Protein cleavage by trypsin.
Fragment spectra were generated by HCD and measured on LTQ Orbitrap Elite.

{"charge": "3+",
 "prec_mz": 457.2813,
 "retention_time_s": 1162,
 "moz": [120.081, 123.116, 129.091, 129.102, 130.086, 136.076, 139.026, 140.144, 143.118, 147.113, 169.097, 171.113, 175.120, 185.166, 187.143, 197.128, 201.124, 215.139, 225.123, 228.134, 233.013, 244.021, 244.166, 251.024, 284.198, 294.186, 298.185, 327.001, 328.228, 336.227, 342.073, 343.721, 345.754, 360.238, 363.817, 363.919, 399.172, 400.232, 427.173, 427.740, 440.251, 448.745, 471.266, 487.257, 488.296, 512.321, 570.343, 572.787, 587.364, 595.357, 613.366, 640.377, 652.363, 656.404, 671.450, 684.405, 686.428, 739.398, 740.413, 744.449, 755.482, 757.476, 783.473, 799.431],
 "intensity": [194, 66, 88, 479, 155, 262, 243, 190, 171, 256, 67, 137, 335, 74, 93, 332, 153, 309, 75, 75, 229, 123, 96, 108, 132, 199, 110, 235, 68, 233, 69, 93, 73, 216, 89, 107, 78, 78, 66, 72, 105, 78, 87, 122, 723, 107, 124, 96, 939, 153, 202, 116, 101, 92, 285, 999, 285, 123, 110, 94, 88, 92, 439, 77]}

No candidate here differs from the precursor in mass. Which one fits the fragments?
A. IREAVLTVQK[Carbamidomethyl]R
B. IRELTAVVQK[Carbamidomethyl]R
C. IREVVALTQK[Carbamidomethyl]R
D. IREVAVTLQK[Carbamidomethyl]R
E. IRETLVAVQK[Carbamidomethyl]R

IRELTAVVQK[Carbamidomethyl]R, option B. Ion types: b and y; matched: 6 for A, 12 for B, 3 for C, 3 for D and 8 for E.

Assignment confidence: 0.90
Peak labels: 684.41 b6; 587.36 y4; 488.30 y3; 783.47 b7; 175.12 y1; 197.13 int LT-H2O; 215.14 int LT; 686.43 y5; 360.24 y2; 613.37 b5; 294.19 y4++; 143.12 int AV-CO; 595.36 b5-H2O; 171.11 int AV; 570.34 y4-NH3; 298.19 b5-H2O++; 512.32 b4; 187.14 int LT-CO; 343.72 y5++; 757.48 y6; 755.48 a7; 471.27 y3-NH3; 228.13 int VQ